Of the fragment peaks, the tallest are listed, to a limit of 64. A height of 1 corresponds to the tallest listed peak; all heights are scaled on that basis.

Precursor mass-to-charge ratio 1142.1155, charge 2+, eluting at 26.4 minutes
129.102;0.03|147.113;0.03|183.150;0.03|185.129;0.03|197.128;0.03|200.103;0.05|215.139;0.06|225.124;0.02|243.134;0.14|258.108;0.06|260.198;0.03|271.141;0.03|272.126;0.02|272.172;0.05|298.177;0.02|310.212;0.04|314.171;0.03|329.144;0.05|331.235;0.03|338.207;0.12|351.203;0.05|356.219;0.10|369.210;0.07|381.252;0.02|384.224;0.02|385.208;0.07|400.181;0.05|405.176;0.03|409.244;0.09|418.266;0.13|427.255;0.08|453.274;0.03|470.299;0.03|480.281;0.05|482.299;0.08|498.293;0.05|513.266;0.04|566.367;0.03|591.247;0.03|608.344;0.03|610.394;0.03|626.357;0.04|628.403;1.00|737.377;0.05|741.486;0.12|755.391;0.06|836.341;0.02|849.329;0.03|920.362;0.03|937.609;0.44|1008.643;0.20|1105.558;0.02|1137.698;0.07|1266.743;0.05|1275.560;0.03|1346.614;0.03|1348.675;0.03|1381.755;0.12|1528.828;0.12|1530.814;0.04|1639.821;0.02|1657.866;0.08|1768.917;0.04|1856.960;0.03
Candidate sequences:
#1 ELLAAQEFDEEAPVIPISALK [0.99]
Mods: none
Molecular formula: C104H167N23O34
Calculated mass: 2282.2046 Da
Matched intensity: 87%
Order not fixed by the main ion series: E1-L2, P13-V14, P16-I17
Identified fragments: {"129.102": "y1-H2O", "147.113": "y1", "185.129": "internal-LA", "197.128": "internal-PV", "200.103": "internal-AQ", "215.139": "a2", "225.124": "b2-H2O", "243.134": "b2", "258.108": "internal-QE", "260.198": "y2", "271.141": "internal-AAQ", "298.177": "internal-PIS", "310.212": "internal-PVI", "329.144": "internal-AQE", "331.235": "y3", "338.207": "b3-H2O", "356.219": "b3", "369.210": "internal-PISA", "381.252": "internal-APVI", "384.224": "internal-LAAQ", "400.181": "internal-AAQE", "405.176": "internal-QEF", "409.244": "b4-H2O", "418.266": "y4", "427.255": "b4", "470.299": "a5", "480.281": "b5-H2O", "482.299": "internal-PISAL", "498.293": "b5", "608.344": "b6-H2O", "610.394": "y6-H2O", "626.357": "b6", "628.403": "y6", "737.377": "b7-H2O", "741.486": "y7", "755.391": "b7", "937.609": "y9", "1008.643": "y10", "1137.698": "y11", "1266.743": "y12", "1346.614": "b12", "1381.755": "y13", "1528.828": "y14", "1657.866": "y15", "1768.917": "y16-NH3", "1856.960": "y17"}

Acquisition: Proteins were proteolysed with trypsin. How were the spectra acquired? On Q Exactive HF, using HCD.